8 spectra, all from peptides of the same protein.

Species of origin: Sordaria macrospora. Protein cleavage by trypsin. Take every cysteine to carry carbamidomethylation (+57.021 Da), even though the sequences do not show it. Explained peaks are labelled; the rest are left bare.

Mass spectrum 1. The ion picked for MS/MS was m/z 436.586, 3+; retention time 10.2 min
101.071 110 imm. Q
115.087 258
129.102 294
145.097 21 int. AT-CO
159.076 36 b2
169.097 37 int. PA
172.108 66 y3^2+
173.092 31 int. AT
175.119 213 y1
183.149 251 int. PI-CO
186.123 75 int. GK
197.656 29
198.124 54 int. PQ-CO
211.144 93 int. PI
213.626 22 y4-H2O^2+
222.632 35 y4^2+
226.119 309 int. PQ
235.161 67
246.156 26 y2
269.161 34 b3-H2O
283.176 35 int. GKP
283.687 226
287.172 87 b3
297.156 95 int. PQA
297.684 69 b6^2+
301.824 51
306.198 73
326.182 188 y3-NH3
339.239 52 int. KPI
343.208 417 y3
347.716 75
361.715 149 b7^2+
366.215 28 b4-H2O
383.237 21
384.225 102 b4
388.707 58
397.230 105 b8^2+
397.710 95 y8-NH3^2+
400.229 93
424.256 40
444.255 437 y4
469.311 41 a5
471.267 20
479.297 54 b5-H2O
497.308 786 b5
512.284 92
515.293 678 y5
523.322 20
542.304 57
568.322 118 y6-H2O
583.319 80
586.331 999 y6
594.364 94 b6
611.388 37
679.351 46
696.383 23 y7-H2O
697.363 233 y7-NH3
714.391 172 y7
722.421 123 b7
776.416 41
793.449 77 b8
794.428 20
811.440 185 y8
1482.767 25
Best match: TGKPIPQAATPAR
Chance of being right: 99%

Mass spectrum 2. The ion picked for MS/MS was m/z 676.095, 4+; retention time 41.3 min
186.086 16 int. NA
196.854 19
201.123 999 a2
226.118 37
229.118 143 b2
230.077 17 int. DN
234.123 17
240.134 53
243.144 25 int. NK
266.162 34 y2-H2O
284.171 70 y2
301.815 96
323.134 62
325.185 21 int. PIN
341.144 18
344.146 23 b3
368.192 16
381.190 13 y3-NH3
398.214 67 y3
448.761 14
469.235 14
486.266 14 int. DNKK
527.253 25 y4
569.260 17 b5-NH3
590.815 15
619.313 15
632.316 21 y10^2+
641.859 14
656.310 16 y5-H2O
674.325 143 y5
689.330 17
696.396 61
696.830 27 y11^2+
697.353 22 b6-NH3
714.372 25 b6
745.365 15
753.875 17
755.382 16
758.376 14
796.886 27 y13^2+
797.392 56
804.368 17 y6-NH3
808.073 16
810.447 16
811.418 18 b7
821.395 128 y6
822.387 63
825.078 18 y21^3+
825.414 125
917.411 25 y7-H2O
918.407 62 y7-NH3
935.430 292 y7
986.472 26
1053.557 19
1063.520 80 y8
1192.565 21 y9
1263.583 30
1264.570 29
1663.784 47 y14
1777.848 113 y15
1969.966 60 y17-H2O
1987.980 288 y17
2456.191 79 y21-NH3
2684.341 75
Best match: DIDNKKPINASLEAEKNFFENHK
Chance of being right: 99%

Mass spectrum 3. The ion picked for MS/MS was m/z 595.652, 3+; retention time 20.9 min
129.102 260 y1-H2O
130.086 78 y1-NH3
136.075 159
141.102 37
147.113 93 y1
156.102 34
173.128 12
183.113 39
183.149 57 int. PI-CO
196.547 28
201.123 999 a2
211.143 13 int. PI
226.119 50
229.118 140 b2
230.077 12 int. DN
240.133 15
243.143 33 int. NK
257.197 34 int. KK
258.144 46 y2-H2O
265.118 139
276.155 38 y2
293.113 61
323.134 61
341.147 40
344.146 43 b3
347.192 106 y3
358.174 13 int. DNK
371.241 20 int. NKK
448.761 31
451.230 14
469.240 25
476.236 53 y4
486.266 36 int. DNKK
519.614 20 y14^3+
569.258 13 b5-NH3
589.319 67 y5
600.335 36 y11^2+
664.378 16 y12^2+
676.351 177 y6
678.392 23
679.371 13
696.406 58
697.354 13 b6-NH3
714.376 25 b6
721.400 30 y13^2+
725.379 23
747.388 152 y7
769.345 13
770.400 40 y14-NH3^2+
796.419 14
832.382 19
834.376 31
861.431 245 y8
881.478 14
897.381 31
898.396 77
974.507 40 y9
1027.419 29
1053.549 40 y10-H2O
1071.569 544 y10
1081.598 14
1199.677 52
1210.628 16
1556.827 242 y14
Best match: DIDNKKPINASLEAEK
Chance of being right: 99%

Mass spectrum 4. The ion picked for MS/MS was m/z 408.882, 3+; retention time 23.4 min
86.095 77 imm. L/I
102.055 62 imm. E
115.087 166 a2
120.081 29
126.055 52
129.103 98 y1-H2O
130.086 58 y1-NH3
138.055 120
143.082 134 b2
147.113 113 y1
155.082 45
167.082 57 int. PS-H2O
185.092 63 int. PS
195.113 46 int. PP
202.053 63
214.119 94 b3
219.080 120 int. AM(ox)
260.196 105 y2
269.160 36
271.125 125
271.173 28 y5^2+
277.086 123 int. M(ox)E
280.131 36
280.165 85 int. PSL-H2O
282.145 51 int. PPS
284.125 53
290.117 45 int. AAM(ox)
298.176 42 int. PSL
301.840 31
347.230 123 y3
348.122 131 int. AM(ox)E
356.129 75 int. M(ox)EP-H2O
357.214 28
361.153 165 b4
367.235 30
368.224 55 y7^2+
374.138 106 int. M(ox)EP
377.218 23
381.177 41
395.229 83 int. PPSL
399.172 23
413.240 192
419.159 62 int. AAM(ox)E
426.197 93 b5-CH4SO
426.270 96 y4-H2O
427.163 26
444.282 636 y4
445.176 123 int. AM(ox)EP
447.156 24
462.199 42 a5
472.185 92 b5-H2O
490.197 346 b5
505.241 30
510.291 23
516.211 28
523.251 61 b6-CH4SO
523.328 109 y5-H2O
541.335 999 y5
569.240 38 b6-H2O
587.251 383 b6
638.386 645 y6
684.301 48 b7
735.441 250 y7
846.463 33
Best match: AAAM(ox)EPPPPSLK
Chance of being right: 99%

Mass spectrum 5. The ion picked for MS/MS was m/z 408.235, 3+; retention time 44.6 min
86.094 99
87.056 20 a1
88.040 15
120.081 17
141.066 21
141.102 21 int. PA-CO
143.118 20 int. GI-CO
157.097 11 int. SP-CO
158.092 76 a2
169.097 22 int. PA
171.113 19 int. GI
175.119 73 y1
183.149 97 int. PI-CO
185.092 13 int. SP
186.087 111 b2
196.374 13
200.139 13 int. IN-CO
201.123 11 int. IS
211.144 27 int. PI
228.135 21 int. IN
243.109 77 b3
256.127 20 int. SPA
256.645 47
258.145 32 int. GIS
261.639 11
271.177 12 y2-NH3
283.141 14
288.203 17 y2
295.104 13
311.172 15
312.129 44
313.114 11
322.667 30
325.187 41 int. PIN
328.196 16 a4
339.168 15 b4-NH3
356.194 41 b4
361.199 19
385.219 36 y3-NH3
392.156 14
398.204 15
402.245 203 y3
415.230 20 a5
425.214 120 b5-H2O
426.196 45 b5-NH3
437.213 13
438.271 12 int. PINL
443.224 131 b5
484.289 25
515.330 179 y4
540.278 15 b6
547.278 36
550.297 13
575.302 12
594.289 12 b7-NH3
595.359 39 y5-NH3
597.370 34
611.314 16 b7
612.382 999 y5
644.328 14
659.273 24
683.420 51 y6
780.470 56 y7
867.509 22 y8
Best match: NAGISPAPINLR
Chance of being right: 99%

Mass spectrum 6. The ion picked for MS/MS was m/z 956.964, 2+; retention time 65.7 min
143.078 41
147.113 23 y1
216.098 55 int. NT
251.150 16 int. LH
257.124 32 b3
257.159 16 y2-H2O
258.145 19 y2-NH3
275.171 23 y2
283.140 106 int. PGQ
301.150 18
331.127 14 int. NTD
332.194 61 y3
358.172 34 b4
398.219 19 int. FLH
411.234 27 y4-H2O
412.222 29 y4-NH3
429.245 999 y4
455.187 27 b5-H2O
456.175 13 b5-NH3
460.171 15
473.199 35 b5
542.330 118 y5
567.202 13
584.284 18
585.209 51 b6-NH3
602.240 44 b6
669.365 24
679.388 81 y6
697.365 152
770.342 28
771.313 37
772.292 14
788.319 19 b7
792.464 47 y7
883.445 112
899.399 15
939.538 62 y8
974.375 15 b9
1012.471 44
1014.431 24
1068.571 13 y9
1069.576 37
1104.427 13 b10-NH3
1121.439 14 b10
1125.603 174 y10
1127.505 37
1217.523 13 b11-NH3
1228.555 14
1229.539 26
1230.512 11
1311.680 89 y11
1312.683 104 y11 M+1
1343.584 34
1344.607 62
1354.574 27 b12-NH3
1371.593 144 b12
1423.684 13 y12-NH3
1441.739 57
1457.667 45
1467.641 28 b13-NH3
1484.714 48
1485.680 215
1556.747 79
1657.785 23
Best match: AANTDEWGEFLHIPGQK
Chance of being right: 99%

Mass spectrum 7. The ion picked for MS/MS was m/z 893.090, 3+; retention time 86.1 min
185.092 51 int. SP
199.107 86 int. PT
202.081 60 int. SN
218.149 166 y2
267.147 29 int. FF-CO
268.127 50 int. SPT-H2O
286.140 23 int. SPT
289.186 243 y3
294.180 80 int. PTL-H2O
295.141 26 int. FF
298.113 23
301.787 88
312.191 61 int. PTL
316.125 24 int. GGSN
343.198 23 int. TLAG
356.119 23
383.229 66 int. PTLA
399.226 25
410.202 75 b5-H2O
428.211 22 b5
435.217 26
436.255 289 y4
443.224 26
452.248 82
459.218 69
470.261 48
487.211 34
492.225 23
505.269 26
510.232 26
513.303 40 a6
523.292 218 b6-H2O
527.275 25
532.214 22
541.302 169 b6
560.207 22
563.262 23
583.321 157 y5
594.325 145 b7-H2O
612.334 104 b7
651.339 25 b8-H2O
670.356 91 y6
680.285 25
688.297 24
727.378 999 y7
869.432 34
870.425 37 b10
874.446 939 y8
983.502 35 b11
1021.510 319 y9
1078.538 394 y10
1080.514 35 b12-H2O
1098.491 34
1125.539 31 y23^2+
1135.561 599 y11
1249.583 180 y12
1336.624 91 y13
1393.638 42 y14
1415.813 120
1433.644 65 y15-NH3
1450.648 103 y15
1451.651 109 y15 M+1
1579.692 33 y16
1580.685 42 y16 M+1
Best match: AASPTLAGSNLDEGGSNGGFFGSFFAAK
Chance of being right: 99%

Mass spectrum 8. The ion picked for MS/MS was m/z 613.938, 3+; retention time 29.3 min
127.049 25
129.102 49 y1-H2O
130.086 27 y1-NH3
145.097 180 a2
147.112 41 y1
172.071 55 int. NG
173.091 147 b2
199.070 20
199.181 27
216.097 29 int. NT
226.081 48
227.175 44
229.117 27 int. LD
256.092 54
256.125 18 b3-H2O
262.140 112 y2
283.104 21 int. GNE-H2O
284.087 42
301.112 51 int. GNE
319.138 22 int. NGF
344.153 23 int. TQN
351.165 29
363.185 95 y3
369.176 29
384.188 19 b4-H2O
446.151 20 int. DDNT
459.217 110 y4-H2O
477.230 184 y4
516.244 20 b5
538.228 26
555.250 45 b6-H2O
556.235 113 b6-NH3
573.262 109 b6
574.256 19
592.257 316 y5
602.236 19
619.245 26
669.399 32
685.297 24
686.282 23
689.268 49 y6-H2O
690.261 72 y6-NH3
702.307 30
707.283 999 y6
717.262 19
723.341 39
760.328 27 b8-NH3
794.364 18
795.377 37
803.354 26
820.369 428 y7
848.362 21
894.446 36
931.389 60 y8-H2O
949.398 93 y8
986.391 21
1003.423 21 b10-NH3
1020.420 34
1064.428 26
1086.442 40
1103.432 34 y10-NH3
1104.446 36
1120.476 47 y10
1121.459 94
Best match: TATQNGFGNELDDNTDK
Chance of being right: 99%

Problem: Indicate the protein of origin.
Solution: Vacuolar protein sorting-associated protein 1 (SMACR_04485, A0A8S8ZX08).

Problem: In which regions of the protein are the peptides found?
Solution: TATQNGFGNELDDNTDK (89-105), AANTDEWGEFLHIPGQK (106-122), NAGISPAPINLR (144-155), DIDNKKPINASLEAEK (273-288), DIDNKKPINASLEAEKNFFENHK (273-295), TGKPIPQAATPAR (550-562), AASPTLAGSNLDEGGSNGGFFGSFFAAK (563-590), AAAMEPPPPSLK (595-606).

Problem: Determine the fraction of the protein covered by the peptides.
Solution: That is 122 of 706 residues, so 17%.